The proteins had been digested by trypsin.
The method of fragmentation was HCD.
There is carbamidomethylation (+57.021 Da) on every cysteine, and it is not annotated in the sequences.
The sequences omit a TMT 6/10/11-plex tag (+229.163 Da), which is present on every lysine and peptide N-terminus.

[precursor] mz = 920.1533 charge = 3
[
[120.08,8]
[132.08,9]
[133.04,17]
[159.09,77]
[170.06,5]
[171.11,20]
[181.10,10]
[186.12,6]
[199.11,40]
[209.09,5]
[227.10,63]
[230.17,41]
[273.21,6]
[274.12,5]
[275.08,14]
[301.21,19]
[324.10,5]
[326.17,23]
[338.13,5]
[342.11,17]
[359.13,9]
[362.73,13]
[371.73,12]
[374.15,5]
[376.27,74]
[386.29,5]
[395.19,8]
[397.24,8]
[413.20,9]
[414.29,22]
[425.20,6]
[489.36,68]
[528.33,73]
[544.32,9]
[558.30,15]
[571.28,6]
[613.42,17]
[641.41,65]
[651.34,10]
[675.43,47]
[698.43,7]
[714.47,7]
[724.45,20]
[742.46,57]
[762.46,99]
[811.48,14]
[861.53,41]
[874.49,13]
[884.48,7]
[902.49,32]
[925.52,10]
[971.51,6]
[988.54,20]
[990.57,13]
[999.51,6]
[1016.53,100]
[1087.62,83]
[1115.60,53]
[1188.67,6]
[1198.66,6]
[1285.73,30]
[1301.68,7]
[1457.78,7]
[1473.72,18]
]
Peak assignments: y1 at 376.27; y2 at 489.36; y3 at 675.43; y4 at 762.46; y5 at 861.53; y6 at 990.57; y7 at 1087.62; y7++ at 544.32; y8 at 1188.67; y9 at 1285.73; y11 at 1457.78; b1 at 301.21; b2 at 414.29; b3 at 528.33; b4 at 641.41; b5 at 742.46; b6 at 902.49; b7 at 1016.53; b8 at 1115.60; b9 at 1301.68; b11 at 1473.72; b5-H2O at 724.45; b6-H2O at 884.48; b7-NH3 at 999.51; a1 at 273.21; a2 at 386.29; a4 at 613.42; a5 at 714.47; a6 at 874.49; a7 at 988.54; int. PT-CO at 171.11; int. PT-H2O at 181.10; int. PT at 199.11; int. PE-H2O at 209.09; int. PE at 227.10; int. SW at 274.12; int. CN at 275.08; int. PEV at 326.17; int. WGD at 359.13; int. CNV at 374.15; int. PEVS at 413.20; int. PTPE at 425.20; imm. C(cam) at 133.04; imm. W at 159.09; cleaved tag at 230.17
Possible identities:
1. ALNLTCNVWGDPTPEVSWLK: near certain, 99%
Error: -6.7 ppm | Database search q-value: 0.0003